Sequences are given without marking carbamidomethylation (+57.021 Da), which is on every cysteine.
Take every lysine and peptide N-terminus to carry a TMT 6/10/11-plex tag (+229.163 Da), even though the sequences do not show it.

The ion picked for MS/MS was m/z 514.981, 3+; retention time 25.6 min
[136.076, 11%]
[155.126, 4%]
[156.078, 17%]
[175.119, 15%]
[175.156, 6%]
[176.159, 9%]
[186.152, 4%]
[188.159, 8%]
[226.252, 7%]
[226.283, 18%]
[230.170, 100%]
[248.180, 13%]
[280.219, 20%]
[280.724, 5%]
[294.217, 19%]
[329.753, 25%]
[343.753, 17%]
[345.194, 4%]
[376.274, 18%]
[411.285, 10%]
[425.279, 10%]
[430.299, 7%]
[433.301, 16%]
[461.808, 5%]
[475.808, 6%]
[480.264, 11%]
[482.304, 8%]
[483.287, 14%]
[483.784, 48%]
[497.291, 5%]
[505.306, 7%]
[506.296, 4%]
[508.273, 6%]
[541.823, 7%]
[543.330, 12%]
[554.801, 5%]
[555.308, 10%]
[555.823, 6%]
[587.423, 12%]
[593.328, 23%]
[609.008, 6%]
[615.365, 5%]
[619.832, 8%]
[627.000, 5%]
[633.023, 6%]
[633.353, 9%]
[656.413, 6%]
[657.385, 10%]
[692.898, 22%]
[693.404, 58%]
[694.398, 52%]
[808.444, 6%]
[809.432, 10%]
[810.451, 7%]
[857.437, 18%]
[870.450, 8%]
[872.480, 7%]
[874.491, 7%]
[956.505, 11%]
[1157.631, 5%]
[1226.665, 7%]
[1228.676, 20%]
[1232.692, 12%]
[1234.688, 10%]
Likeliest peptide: KVYTCGK
Assignment confidence: 0.99
Elemental formula: C61[13C]12H122N13[15N]3O17S
Calculated monoisotopic mass: 1541.9208 Da
Share of listed intensity explained: 31%
Backbone bonds with an ion: 6 of 6
Source protein: RE1-silencing transcription factor (REST, Q13127)
Location: 274-280
Organism: Homo sapiens
Fragment assignments: 230.17 [whole tag] | 593.33 [y3] | 294.22 [b1++] | 376.27 [y1] | 857.44 [y5] | 343.75 [b2++] | 433.30 [y2] | 587.42 [b1] | 136.08 [immonium Y] | 956.51 [y6] | 425.28 [b3++] | 475.81 [b4++] | 555.82 [b5++]

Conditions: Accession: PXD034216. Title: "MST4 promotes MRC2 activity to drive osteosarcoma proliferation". Organism(s): Homo sapiens. Recorded for this sample: strain: SaOS-2; material: osteosarcoma cells; tmt mix: MST4 overexpression and empty vector control, three replicates each. Peptides were produced with trypsin as the protease. Fragmentation by HCD; spectra measured on Orbitrap Fusion.